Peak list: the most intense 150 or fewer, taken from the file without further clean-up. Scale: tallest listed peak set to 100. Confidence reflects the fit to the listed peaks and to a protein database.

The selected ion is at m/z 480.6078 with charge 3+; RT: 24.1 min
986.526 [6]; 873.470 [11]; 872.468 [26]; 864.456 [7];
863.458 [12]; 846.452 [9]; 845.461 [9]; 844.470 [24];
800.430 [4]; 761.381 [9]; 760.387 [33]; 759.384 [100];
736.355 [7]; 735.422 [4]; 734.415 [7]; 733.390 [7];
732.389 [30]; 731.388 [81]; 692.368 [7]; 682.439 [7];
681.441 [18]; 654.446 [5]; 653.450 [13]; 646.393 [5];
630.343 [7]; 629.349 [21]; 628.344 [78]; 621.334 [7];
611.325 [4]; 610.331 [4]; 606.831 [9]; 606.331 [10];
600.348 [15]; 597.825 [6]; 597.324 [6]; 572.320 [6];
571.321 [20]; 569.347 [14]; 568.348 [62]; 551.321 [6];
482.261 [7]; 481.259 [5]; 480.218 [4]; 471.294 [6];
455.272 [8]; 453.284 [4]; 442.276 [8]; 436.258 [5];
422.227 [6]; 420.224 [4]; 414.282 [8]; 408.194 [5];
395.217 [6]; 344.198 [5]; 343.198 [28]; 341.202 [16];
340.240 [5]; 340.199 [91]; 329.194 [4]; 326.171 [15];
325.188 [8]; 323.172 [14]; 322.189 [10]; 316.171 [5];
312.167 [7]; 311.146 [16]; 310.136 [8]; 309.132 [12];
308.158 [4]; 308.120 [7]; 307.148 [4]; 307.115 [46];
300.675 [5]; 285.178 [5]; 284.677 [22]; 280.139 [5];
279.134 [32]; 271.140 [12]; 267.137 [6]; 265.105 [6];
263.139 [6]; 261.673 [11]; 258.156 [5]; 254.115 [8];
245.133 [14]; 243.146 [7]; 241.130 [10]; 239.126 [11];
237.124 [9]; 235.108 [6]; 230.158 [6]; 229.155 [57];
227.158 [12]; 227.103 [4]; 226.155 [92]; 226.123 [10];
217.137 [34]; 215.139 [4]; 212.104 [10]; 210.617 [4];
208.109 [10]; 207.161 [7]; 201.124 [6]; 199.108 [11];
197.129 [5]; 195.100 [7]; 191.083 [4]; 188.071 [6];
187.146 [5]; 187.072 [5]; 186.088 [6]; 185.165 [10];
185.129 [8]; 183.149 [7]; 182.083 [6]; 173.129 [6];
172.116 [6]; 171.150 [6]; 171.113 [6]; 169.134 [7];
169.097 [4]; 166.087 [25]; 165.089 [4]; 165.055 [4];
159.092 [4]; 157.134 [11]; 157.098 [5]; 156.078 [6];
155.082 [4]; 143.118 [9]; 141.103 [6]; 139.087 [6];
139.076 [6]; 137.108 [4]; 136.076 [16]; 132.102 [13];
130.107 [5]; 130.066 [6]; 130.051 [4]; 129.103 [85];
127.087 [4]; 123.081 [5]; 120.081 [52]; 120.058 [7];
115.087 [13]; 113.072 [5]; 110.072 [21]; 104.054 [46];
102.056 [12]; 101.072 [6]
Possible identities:
  TRAIEGMLPKNPL	99%
PTMs: none; Molecular formula: C63H110N18O18S; Precursor mass error: +3.4 ppm; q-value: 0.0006; Measured neutral mass: 1438.802 Da; Residues the ladder does not order: T1-R2
Peaks accounted for: 102.056 immonium E, 104.054 immonium M, 132.102 y1, 229.155 y2, 230.158 y2 isotope, 241.130 b2-NH3, 258.156 b2, 284.677 y5^2, 285.178 y5^2 isotope, 312.167 b3-NH3, 325.188 y3-H2O, 326.171 y3-NH3, 329.194 b3, 340.199 internal PKN, 341.202 internal PKN isotope, 343.198 y3, 344.198 y3 isotope, 414.282 a4, 442.276 b4, 453.284 y4-H2O, 471.294 y4, 551.321 y5-NH3, 568.348 y5, 569.347 y5 isotope, 571.321 b5, 572.320 b5 isotope, 597.324 b11-H2O^2, 597.825 b11-NH3^2, 600.348 a6, 606.331 b11^2, 606.831 b11^2 isotope, 610.331 b6-H2O, 628.344 b6, 629.349 b6 isotope, 731.388 a7, 732.389 a7 isotope, 733.390 a7 2nd isotope, 759.384 b7, 760.387 b7 isotope, 844.470 a8, 872.468 b8, 873.470 b8 isotope

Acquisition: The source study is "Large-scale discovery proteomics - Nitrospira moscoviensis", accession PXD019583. Sampled organism(s): Nitrospira moscoviensis. Sample details: strain: M-1; genome: NZ_CP011801.1; material: cells; medium: NOB mineral salts medium with nitrite; setting: membrane bioreactor, steady state; extract: membrane protein fraction (DDM solubilised). The enzyme used for digestion was chymotrypsin. Instrument | Q Exactive.